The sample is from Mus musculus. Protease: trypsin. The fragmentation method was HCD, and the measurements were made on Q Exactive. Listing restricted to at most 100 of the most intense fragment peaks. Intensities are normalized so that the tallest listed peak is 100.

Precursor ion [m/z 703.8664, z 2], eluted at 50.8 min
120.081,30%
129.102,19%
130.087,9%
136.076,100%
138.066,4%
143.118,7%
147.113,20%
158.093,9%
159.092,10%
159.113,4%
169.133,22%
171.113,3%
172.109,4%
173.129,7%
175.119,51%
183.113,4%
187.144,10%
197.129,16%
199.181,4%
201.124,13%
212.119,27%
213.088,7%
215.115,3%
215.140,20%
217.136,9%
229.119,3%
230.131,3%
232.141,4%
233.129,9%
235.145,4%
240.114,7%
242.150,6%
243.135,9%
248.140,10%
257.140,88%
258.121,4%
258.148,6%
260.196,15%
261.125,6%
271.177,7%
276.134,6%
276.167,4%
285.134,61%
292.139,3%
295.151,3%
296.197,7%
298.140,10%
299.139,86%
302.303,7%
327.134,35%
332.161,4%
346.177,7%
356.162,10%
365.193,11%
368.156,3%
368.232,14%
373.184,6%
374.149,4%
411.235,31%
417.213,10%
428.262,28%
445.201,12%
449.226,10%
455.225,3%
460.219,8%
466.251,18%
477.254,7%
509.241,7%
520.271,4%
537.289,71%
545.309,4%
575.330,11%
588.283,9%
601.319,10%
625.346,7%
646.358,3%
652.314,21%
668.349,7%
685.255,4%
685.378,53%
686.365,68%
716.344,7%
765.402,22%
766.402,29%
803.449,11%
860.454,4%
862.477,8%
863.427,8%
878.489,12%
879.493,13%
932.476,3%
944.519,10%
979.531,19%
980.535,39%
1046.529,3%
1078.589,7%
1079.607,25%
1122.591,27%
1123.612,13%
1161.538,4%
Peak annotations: 147.113 [y1]; 260.196 [y2]; 862.477 [y7]; 1122.591 [y9]; 285.134 [b2]; 129.102 [y1-18]; 130.087 [y1-17]; 646.358 [y5-17]; 257.140 [a2]; 332.161 [int(PYA)]; 460.219 [int(PYAQ)]; 120.081 [imm. F]; 136.076 [imm. Y]
Peptide call: HFPYAQQQFLK - strong
Modified residues: none; Monoisotopic mass: 1405.7143 Da; Backbone bonds with an ion: 4 of 10; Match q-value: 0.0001; Source protein: Nucleotide exchange factor SIL1 (Sil1, Q9EPK6); Protein's organism: Mus musculus; Precursor neutral mass: 1405.718 Da
Apparently also in the isolation window: YYVTIIDAPGHR, 2+, precursor 702.87. Ions: 175.119 [y1]; 327.134 [b2]; 466.251 [y4]; 537.289 [y5]; 652.314 [y6]; 765.402 [y7]; 979.531 [y9]